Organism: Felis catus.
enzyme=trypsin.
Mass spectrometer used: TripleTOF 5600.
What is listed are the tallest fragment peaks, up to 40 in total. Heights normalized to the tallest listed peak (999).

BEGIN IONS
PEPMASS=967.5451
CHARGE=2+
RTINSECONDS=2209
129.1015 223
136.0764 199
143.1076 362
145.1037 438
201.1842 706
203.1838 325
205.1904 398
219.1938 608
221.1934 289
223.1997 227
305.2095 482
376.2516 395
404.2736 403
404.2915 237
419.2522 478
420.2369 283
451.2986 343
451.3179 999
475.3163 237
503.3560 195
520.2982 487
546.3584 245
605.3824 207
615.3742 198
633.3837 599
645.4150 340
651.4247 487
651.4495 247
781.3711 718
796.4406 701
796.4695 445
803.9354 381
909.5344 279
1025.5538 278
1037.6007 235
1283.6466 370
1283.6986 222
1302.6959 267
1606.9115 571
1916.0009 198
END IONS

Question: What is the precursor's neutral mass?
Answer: The neutral mass is 1933.076 Da, from (m/z − 1.00728) × 2.

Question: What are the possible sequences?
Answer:
1. [iTRAQ8plex]-NTLYLQMDSLK[iTRAQ8plex] [very strong, 99%]

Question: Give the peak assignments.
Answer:
- y1, 451.3179
- b4, 796.4406
- b3, 633.3837
- b2, 520.2982
- y3, 651.4247
- tag ion, 305.2095
- b1, 419.2522
- b8, 1283.6466
- b5, 909.5344
- y6, 1025.5538
- b6, 1037.6007
- y8-H2O, 1283.6986
- a3, 605.3824
- Imm-Y, 136.0764
- b3-H2O, 615.3742

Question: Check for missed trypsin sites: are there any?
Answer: No.